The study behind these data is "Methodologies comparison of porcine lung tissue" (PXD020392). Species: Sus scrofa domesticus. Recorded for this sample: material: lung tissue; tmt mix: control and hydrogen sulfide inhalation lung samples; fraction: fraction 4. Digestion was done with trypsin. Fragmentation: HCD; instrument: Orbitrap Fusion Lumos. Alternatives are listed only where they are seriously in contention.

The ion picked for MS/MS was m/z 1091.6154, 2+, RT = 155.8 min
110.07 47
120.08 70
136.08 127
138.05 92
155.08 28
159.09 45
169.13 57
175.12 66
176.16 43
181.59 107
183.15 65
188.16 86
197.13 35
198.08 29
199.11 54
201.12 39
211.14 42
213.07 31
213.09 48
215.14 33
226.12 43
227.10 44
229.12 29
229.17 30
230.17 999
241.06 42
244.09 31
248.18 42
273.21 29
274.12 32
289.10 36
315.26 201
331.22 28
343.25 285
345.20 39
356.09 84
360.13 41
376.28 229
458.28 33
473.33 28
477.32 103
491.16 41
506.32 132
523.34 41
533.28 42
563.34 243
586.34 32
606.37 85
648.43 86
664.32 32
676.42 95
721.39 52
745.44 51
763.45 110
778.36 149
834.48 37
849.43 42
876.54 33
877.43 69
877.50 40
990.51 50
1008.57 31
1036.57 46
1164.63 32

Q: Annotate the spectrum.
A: 376.28: y1 +K(tmt), 477.32: y2 +T, 606.37: y3 +E, 721.39: y4 +D, 834.48: y5 +L, 343.25: b1 +(tmt)-L, 506.32: b2 +Y, 563.34: b3 +G, 676.42: b4 +I, 763.45: b5 +S, 876.54: b6 +L, 1036.57: b7 +C(cam), 1164.63: b8 +Q, 745.44: b5-H2O, 315.26: a1, 648.43: a4, 1008.57: a7, 360.13: int. C(cam)QA, 136.08: imm Y, 230.17: whole tag

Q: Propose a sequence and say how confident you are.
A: (tmt)-LYGISLC(cam)QAILDETK(tmt) (99%)

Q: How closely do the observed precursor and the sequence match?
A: From the calculated m/z, 1091.6133, an error of +1.9 ppm follows.

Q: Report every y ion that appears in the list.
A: y1, y2, y3, y4 and y5.

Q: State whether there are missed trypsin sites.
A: No site was missed.